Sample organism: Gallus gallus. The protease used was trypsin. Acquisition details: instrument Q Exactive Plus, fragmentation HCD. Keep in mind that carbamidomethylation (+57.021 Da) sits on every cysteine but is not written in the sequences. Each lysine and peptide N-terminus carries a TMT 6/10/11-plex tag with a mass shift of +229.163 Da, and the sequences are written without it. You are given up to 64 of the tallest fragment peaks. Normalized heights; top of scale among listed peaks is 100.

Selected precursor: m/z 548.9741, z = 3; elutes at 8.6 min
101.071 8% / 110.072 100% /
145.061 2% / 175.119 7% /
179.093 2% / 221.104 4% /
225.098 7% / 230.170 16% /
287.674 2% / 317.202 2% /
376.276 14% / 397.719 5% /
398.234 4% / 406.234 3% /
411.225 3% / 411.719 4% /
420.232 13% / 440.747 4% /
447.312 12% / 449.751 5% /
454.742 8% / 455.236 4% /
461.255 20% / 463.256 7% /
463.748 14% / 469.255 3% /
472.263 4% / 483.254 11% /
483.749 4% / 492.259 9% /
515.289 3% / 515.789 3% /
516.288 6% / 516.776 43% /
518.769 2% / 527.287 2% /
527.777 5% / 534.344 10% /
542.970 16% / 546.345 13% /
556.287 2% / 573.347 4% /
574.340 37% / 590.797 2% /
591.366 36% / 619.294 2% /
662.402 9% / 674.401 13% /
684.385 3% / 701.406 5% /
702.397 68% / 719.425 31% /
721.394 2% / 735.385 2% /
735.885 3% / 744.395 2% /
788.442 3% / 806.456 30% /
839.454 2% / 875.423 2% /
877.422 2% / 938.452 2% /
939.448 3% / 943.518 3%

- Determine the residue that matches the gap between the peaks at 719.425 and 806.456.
  The gap amounts to 87.031; the matching residue is serine (S) at residue mass 87.032.

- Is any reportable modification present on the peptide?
  None.

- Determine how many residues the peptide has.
  13 residues long.

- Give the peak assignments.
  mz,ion
101.071,imm(Q)
110.072,imm(H)
145.061,int. SG
225.098,int. HS
230.170,cleaved tag
287.674,y4-NH3++
317.202,b1
376.276,y1
411.225,b6-H2O++
411.719,b6-NH3++
420.232,b6++
447.312,y2
454.742,b7-H2O++
455.236,b7-NH3++
461.255,b3
463.256,y8-H2O++
463.748,b7++
472.263,y8++
483.254,b8-H2O++
483.749,b8-NH3++
492.259,b8++
518.769,b9-H2O++
527.287,y9-H2O++
527.777,b9++
534.344,y3
542.970,parent-H2O+++
546.345,a4
556.287,b10++
574.340,b4
590.797,b11-H2O++
591.366,y4
662.402,y5
674.401,a5
684.385,b5-H2O
702.397,b5
719.425,y6
788.442,y7-H2O
806.456,y7
839.454,b6
943.518,y8

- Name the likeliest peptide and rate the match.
  SSGLQHSGAGSAK
Posterior probability: 99%

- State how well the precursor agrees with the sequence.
  Taking 548.9738 as the calculated m/z, the error equals +0.5 ppm.

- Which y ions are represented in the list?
  y1, y2, y3, y4, y5, y6, y7 and y8.

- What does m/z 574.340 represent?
  m/z 574.340 = b4; the first 4 residues (SSGL), charge 1+.

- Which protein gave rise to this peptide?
  Lamin-A (LMNA, P13648), residues 400 to 412.